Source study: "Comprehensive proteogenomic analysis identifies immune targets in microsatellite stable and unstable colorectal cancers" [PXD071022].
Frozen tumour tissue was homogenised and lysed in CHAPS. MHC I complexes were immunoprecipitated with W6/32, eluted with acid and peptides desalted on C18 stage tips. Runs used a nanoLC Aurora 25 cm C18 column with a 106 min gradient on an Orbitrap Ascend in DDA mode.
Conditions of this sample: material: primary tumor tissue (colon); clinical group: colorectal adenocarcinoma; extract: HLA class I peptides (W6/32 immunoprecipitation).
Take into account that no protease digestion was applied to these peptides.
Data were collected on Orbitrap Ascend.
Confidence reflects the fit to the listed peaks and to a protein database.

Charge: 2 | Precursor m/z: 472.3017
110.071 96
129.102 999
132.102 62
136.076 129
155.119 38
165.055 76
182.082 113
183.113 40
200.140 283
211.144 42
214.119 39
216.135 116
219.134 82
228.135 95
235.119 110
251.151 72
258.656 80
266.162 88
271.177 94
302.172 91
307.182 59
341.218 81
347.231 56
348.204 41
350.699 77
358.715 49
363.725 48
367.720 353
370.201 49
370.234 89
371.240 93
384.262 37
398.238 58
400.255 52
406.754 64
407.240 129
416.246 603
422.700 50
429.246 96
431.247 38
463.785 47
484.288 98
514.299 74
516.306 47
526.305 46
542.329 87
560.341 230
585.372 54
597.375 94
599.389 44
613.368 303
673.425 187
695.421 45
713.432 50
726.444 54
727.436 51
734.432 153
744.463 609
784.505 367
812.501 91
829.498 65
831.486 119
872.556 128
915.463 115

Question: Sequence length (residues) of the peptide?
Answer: Its length is 9 residues.

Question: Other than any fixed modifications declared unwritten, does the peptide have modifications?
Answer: No modification to report.

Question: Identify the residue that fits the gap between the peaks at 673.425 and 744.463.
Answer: Between the peaks lies a gap of 71.038, matching alanine (A), for which the residue mass is 71.037.

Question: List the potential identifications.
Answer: AKAISKNVL
P(correct): 99%
Other candidates: none close

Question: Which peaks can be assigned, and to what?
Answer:
y1	132.10
b2-NH3	183.11
b2	200.14
b3	271.18
y7-H2O(2+)	363.73
b4	384.26
b8-NH3(2+)	398.24
internal KAIS	400.26
b8(2+)	406.75
internal SKNV	429.25
prec-NH3(2+)	463.79
y5-H2O	542.33
y5	560.34
b6	599.39
y6	673.43
b7-H2O	695.42
b7	713.43
y7-NH3	727.44
y7	744.46
a8	784.51
b8	812.50
y8	872.56
Likely also present: IPHIHKSL, 2+, precursor 472.79. Ions: b2 211.14, y2 219.13, y3 347.23, b3 348.20, y4 484.29, y5 597.38, b6 726.44, y6 734.43, y7 831.49